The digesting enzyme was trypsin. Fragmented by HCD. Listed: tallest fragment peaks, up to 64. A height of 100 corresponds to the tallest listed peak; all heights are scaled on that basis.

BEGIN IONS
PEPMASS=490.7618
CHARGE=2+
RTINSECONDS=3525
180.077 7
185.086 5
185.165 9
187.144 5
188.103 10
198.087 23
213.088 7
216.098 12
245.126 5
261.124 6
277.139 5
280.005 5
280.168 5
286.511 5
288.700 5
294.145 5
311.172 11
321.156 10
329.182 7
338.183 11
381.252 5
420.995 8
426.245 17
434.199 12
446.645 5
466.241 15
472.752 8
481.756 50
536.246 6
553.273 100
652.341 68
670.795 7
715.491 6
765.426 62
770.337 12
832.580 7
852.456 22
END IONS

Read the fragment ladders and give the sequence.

The precursor ion at m/z 490.7618 carries charge 2+, so its neutral mass is 979.509 Da.

y series, reading in from the C-terminus, initial value water plus a proton (19.018):
y2 338.183: +319.165 = perhaps R + Y (order unknown)
y3 466.241: +128.058 = Q
y4 553.273: +87.032 = S
y5 652.341: +99.068 = V
y6 765.426: +113.085 = L/I
y7 852.456: +87.030 = S
Interval from the last y ion to the full peptide (MH+): 128.06 = Q

b-ion series, N-terminus onward, starting at 1.007 (a proton):
b2 216.098: +215.091 = perhaps N + T, or Q + S (order unknown)
b3 329.182: +113.084 = L/I

Sequence with mass gaps: QSLVSQ<319.165>. Each L may be isoleucine.

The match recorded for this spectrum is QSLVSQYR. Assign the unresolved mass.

YR weighs 319.164, for the gap of 319.165.
Its calculated mass is 979.509 Da, and the precursor gives 979.509.

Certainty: very strong, 99%
Fragment assignments:
338.183: y2+
466.241: y3+
553.273: y4+
277.139: y4++
652.341: y5+
765.426: y6+
852.456: y7+
216.098: b2+
329.182: b3+
321.156: y2-NH3+
536.246: y4-NH3+
198.087: b2-H2O+
311.172: b3-H2O+
188.103: a2+
481.756: precursor-H2O++